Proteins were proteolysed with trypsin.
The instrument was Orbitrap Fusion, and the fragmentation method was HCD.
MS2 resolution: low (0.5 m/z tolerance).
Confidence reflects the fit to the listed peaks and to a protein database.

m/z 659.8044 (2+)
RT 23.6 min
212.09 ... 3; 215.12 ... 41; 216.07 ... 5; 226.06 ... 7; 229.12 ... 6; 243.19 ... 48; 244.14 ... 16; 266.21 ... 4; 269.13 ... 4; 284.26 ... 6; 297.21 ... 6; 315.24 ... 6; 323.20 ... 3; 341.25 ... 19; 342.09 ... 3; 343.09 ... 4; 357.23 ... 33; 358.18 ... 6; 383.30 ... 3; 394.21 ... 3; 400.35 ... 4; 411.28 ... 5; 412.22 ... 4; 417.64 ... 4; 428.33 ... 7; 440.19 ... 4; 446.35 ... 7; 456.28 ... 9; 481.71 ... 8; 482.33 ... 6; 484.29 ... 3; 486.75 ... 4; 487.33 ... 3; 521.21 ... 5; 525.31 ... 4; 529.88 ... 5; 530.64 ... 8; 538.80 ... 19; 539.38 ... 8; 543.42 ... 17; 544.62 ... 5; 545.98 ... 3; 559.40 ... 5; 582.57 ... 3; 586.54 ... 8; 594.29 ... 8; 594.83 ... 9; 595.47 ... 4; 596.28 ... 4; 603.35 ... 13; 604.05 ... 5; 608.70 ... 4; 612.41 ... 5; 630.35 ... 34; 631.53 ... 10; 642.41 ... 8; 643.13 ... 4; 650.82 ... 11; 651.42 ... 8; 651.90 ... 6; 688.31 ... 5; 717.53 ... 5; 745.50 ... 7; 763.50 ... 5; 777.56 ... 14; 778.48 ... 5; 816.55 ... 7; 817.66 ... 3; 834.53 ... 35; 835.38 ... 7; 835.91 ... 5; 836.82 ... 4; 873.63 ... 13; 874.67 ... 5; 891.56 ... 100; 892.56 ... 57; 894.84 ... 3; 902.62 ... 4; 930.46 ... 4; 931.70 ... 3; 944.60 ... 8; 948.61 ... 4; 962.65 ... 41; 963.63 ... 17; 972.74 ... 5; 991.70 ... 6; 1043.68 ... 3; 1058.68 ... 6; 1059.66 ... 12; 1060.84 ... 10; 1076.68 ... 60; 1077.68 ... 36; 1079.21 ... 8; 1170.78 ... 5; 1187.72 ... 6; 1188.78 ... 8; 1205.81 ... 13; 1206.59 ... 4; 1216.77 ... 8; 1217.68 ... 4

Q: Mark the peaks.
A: y(2) +HK at 284.26, y(3) +G at 341.25, y(4) +D at 456.28, y(5) +S at 543.42, y(6) +S at 630.35, y(7) +F at 777.56, y(8) +G at 834.53, y(9) +G at 891.56, y(10) +A at 962.65, y(11) +N at 1076.68, y(11)++ at 538.80, y(12) +E at 1205.81, y(12)++ at 603.35, b(2) +IE at 243.19, b(3) +N at 357.23, b(4) +A at 428.33, y(6)-H2O at 612.41, y(8)-H2O at 816.55, y(9)-H2O at 873.63, y(10)-H2O at 944.60, y(11)-H2O at 1058.68, y(11)-NH3 at 1059.66, y(12)-H2O at 1187.72, y(12)-NH3 at 1188.78, b(4)-NH3 at 411.28, a(2) at 215.12, a(4) at 400.35, p-H2O++ at 650.82, b(3) isotope at 358.18, y(5) isotope at 544.62, y(6) isotope at 631.53, y(7) isotope at 778.48, y(8)-H2O isotope at 817.66, y(8) isotope at 835.38, y(9)-H2O isotope at 874.67, y(9) isotope at 892.56, y(10) isotope at 963.63, y(11)-NH3 isotope at 1060.84, y(11) isotope at 1077.68

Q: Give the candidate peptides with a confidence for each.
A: IENAGGFSSDGHK
Chance of being right: 99%
Alternative assignments: none

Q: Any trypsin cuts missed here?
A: No site was missed.